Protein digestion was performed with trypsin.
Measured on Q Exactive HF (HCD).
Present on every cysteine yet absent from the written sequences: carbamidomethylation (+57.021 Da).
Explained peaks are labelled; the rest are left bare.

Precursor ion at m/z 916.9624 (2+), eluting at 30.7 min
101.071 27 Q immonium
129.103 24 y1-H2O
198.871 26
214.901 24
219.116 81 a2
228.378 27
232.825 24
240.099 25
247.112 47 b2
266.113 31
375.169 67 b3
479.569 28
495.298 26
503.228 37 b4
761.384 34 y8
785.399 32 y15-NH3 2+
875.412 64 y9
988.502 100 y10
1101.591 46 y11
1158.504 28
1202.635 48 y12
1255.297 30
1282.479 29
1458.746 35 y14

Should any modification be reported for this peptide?
Yes, it bears oxidation on M1.

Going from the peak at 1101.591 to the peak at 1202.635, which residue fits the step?
Gap: 101.044 | Match: threonine (T) | Residue mass: 101.048

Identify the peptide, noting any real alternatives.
{"M[+15.9949]VQQQTILNVADNSGAK": "almost certain, 99%"}